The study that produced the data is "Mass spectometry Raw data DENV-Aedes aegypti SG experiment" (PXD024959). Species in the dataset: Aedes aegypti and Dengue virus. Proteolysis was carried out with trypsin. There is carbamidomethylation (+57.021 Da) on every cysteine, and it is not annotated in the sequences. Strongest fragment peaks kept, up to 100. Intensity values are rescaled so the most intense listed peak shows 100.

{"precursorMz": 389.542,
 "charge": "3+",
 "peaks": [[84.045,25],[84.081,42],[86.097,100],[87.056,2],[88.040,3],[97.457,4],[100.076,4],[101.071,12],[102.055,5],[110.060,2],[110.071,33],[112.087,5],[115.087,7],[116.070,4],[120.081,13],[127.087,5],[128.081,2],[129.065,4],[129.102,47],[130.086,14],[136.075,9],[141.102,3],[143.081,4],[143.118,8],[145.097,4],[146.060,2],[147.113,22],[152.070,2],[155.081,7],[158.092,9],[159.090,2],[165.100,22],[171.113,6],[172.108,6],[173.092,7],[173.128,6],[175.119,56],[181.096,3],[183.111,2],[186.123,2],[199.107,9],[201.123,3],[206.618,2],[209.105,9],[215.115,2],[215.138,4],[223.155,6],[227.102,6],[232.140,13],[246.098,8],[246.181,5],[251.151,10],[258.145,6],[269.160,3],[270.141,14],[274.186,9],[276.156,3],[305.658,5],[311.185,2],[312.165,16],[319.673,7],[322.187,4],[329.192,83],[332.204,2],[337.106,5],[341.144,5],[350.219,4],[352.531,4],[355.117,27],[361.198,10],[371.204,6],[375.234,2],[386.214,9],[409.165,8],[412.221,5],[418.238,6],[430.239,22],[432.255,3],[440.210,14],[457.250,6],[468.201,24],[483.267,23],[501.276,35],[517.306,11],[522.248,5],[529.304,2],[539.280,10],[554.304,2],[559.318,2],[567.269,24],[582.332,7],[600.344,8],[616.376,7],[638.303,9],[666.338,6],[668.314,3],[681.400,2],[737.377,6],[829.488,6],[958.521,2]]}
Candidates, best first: {"GCHLVVATPGR": 0.99}
Mods: only the fixed ones; Theoretical neutral mass: 1165.6026 Da; Intensity explained: 57%; Cleavages seen: 8 of 10; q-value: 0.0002
What each peak is: y1 (175.12); y2 (232.14); y3 (329.19); y3^2+ (165.10); y4 (430.24); y5 (501.28); y6 (600.34); b3 (355.12); b4 (468.20); b5 (567.27); b6 (666.34); b7 (737.38); y1-NH3 (158.09); y2-NH3 (215.12); y3-NH3 (312.17); y4-H2O^2+ (206.62); y5-H2O (483.27); y6-H2O (582.33); y7-H2O (681.40); b3-H2O (337.11); a4 (440.21); PG-CO internal (127.09); VA-CO internal (143.12); AT-CO internal (145.10); PG internal (155.08); VA internal (171.11); AT internal (173.09); TP-H2O internal (181.10); TP internal (199.11); HL-CO internal (223.16); HL internal (251.15); HLV internal (350.22); immonium L/I (86.10); immonium H (110.07); immonium R-NH3 (112.09)